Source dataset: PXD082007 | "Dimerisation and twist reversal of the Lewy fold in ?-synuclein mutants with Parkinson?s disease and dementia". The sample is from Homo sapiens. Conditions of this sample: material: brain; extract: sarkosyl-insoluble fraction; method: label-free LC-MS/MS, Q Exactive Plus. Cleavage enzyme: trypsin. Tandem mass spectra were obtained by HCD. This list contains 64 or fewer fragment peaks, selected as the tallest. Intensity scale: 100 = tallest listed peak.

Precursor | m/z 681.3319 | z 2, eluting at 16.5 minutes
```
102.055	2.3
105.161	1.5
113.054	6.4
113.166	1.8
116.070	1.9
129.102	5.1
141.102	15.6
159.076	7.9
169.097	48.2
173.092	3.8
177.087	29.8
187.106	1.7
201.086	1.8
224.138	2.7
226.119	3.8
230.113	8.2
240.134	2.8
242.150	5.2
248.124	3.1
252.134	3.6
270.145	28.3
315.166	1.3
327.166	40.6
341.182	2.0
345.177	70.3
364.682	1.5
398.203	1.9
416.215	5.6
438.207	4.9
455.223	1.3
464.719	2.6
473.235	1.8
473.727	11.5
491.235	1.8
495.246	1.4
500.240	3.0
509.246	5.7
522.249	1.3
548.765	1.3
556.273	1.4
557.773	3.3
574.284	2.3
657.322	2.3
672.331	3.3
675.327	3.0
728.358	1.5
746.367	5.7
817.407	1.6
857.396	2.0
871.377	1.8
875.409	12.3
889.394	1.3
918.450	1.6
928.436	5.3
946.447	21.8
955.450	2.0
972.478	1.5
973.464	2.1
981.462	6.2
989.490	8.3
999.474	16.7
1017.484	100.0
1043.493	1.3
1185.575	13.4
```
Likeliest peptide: KGEGTTTAEAAPATG, 99%
Precursor mass error: +1.6 ppm
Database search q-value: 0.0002
Precursor neutral mass: 1360.649 Da
Cleavage: one end was not made by the enzyme
Order not shown by the fragments: K1-E3, G4-T5, T14-G15
Assignments: 102.06 [immonium E], 159.08 [y2-H2O], 169.10 [b2-NH3], 173.09 [int TA], 177.09 [y2], 201.09 [int AE], 230.11 [y3-H2O], 240.13 [int AAP], 248.12 [y3], 252.13 [int PAT-H2O], 270.15 [int PAT], 315.17 [b3], 327.17 [y4-H2O], 341.18 [int APAT], 345.18 [y4], 364.68 [b8-H2O^2], 398.20 [y5-H2O], 416.22 [y5], 438.21 [b9^2], 455.22 [b5-H2O], 464.72 [b10-H2O^2], 473.24 [b5], 473.73 [b10^2], 500.24 [b11-H2O^2], 509.25 [b11^2], 548.77 [b12-H2O^2], 556.27 [b6-H2O], 557.77 [b12^2], 574.28 [b6], 657.32 [b7-H2O], 672.33 [parent-H2O^2], 675.33 [b7], 728.36 [b8-H2O], 746.37 [b8], 857.40 [b9-H2O], 875.41 [b9], 918.45 [a10], 928.44 [b10-H2O], 946.45 [b10], 989.49 [a11], 999.47 [b11-H2O], 1017.48 [b11], 1185.58 [b13]